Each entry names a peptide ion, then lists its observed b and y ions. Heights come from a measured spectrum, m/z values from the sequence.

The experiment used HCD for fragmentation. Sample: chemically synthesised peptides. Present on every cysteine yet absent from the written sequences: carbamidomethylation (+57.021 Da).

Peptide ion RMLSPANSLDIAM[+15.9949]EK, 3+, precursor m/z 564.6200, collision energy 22
peak 722.339 I=100 (y6)
peak 429.219 I=41 (b8^2)
peak 656.355 I=31 (b6)
peak 494.228 I=27 (y4)
peak 857.430 I=24 (b8)
peak 607.312 I=21 (y5)
peak 835.423 I=21 (y7)
peak 488.265 I=19 (b4)
peak 770.398 I=15 (b7)
peak 922.455 I=13 (y8)
peak 543.274 I=12 (b10^2)
peak 385.703 I=9 (b7^2)
peak 423.191 I=8 (y3)
peak 1036.498 I=7 (y9)
peak 1085.541 I=7 (b10)
peak 418.215 I=6 (y7^2)
peak 485.761 I=6 (b9^2)
peak 518.753 I=6 (y9^2)
peak 401.233 I=5 (b3)
peak 293.163 I=4 (b5^2)
peak 328.681 I=4 (b6^2)
peak 599.816 I=4 (b11^2)
peak 201.120 I=3 (b3^2)
peak 461.731 I=3 (y8^2)
peak 276.155 I=1 (y2)
peak 304.160 I=1 (y5^2)
peak 635.335 I=1 (b12^2)
peak 773.374 I=1 (b14^2)

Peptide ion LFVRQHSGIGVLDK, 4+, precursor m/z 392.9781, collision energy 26
peak 548.307 I=100 (b10^2)
peak 375.224 I=61 (y3)
peak 463.259 I=49 (y9^2)
peak 262.140 I=35 (y2)
peak 147.113 I=30 (y1)
peak 485.940 I=23 (y13^3)
peak 531.314 I=20 (y5)
peak 519.796 I=14 (b9^2)
peak 597.841 I=9 (b11^2)
peak 188.116 I=8 (y3^2)
peak 434.743 I=8 (b7^2)
peak 391.227 I=6 (b6^2)
peak 436.918 I=6 (y12^3)
peak 474.292 I=6 (y4)
peak 261.160 I=5 (b2)
peak 781.447 I=4 (b6)
peak 237.650 I=2 (y4^2)
peak 266.160 I=2 (y5^2)
peak 309.175 I=2 (y9^3)
peak 527.288 I=2 (y10^2)
peak 644.398 I=2 (y6)
peak 701.419 I=2 (y7)
peak 788.451 I=2 (y8)
peak 925.510 I=2 (y9)

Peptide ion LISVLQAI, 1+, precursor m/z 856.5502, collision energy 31
peak 227.175 I=100 (b2)
peak 413.276 I=93 (b4)
peak 314.207 I=69 (b3)
peak 725.456 I=51 (b7)
peak 444.282 I=26 (y4)
peak 526.360 I=24 (b5)
peak 132.102 I=20 (y1)

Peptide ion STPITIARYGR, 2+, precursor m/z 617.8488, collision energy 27
peak 523.809 I=100 (y9^2)
peak 175.119 I=10 (y1)
peak 574.333 I=8 (y10^2)
peak 1060.579 I=8 (b10)
peak 189.087 I=7 (b2)
peak 622.342 I=7 (y5)
peak 836.474 I=6 (y7)
peak 395.204 I=5 (y3)
peak 1046.611 I=5 (y9)
peak 840.494 I=4 (b8)
peak 418.741 I=3 (y7^2)
peak 500.271 I=3 (b5)
peak 735.426 I=3 (y6)
peak 232.140 I=2 (y2)
peak 286.140 I=2 (b3)
peak 551.305 I=2 (y4)
peak 949.558 I=2 (y8)

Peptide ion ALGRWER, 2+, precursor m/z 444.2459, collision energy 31
peak 175.119 I=100 (y1)
peak 713.373 I=55 (b6)
peak 490.241 I=24 (y3)
peak 185.128 I=23 (b2)
peak 352.185 I=14 (y5^2)
peak 398.251 I=14 (b4)
peak 408.727 I=13 (y6^2)
peak 703.363 I=8 (y5)
peak 584.330 I=6 (b5)
peak 304.162 I=5 (y2)
peak 323.675 I=3 (y4^2)
peak 242.150 I=1 (b3)
peak 646.342 I=1 (y4)

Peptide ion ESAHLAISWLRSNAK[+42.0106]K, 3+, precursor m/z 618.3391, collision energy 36
peak 658.378 I=100 (y11^2)
peak 714.920 I=76 (y12^2)
peak 147.113 I=67 (y1)
peak 1131.627 I=64 (y9)
peak 425.178 I=58 (b4)
peak 317.218 I=43 (y2)
peak 566.317 I=42 (y9^2)
peak 622.859 I=38 (y10^2)
peak 538.262 I=32 (b5)
peak 609.299 I=25 (b6)
peak 768.900 I=25 (b14^2)
peak 858.516 I=23 (y7)
peak 745.432 I=22 (y6)
peak 1044.595 I=21 (y8)
peak 1315.748 I=20 (y11)
peak 589.330 I=15 (y5)
peak 783.449 I=15 (y13^2)
peak 1244.711 I=14 (y10)
peak 217.082 I=7 (b2)
peak 388.255 I=6 (y3)
peak 522.801 I=6 (y8^2)
peak 722.383 I=5 (b7)
peak 733.381 I=5 (b13^2)
peak 809.415 I=5 (b8)

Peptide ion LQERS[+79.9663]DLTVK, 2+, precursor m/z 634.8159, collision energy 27
peak 147.113 I=100 (y1)
peak 246.181 I=79 (y2)
peak 460.313 I=64 (y4)
peak 809.319 I=64 (b6)
peak 922.403 I=45 (b7)
peak 347.229 I=40 (y3)
peak 1122.519 I=29 (b9)
peak 1023.451 I=26 (b8)
peak 242.150 I=17 (b2)
peak 371.193 I=14 (b3)
peak 512.229 I=12 (b8^2)

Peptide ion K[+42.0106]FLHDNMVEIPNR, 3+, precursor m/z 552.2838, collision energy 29
peak 628.341 I=100 (y5)
peak 386.215 I=62 (y3)
peak 928.435 I=58 (b7)
peak 797.394 I=35 (b6)
peak 499.299 I=31 (y4)
peak 399.201 I=22 (b6^2)
peak 727.410 I=22 (y6)
peak 514.255 I=15 (b8^2)
peak 1156.546 I=15 (b9)
peak 464.721 I=10 (b7^2)
peak 1027.503 I=9 (b8)
peak 193.611 I=8 (y3^2)
peak 683.351 I=7 (b5)
peak 175.119 I=6 (y1)
peak 364.208 I=4 (y6^2)
peak 578.776 I=3 (b9^2)
peak 612.793 I=3 (y10^2)
peak 669.335 I=3 (y11^2)
peak 858.450 I=3 (y7)
peak 250.153 I=1 (y4^2)
peak 289.162 I=1 (y2)
peak 742.869 I=1 (y12^2)
peak 1087.520 I=1 (y9)

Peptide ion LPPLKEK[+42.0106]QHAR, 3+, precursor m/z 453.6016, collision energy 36
peak 574.830 I=100 (y9^2)
peak 469.762 I=98 (y7^2)
peak 810.422 I=90 (y6)
peak 938.517 I=74 (y7)
peak 681.379 I=49 (y5)
peak 526.304 I=44 (y8^2)
peak 211.144 I=28 (b2)
peak 383.215 I=24 (y3)
peak 511.274 I=21 (y4)
peak 1051.601 I=21 (y8)
peak 246.156 I=19 (y2)
peak 175.119 I=18 (y1)
peak 623.357 I=16 (y10^2)
peak 405.714 I=7 (y6^2)
peak 1148.653 I=7 (y9)
peak 308.197 I=2 (b3)
peak 341.193 I=1 (y5^2)

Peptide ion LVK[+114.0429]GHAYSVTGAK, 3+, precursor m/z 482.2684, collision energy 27
peak 616.823 I=100 (y11^2)
peak 666.357 I=47 (y12^2)
peak 562.320 I=11 (y6)
peak 213.160 I=10 (b2)
peak 725.383 I=10 (y7)
peak 495.754 I=9 (y10^2)
peak 796.420 I=9 (y8)
peak 147.113 I=4 (y1)
peak 325.193 I=4 (b5^2)
peak 376.219 I=4 (y4)
peak 467.243 I=4 (y9^2)
peak 990.500 I=4 (y10)
peak 360.711 I=3 (b6^2)
peak 275.171 I=2 (y3)
peak 455.298 I=2 (b3)
peak 475.287 I=2 (y5)
peak 614.328 I=2 (b11^2)
peak 649.378 I=2 (b5)
peak 933.479 I=2 (y9)
peak 442.243 I=1 (b7^2)
peak 485.759 I=1 (b8^2)
peak 720.415 I=1 (b6)

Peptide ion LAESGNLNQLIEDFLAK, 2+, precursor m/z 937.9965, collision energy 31
peak 722.372 I=100 (y6)
peak 1190.642 I=96 (y10)
peak 835.456 I=84 (y7)
peak 185.128 I=81 (b2)
peak 948.540 I=79 (y8)
peak 218.150 I=58 (y2)
peak 478.302 I=55 (y4)
peak 593.329 I=52 (y5)
peak 1076.599 I=42 (y9)
peak 1303.726 I=41 (y11)
peak 331.234 I=30 (y3)
peak 147.113 I=27 (y1)
peak 572.267 I=23 (b6)
peak 1474.790 I=22 (y13)
peak 314.171 I=20 (b3)
peak 1561.822 I=19 (y14)
peak 1417.769 I=18 (y12)
peak 685.352 I=16 (b7)
peak 401.203 I=13 (b4)
peak 927.453 I=13 (b9)
peak 1040.537 I=7 (b10)
peak 458.225 I=5 (b5)

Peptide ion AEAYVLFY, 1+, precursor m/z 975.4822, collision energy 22
peak 647.340 I=100 (b6)
peak 534.256 I=77 (b5)
peak 794.408 I=76 (b7)
peak 435.187 I=27 (b4)
peak 541.302 I=11 (y4)
peak 272.124 I=9 (b3)
peak 329.150 I=9 (y2)
peak 442.234 I=7 (y3)
peak 704.365 I=4 (y5)
peak 775.403 I=2 (y6)
peak 201.087 I=1 (b2)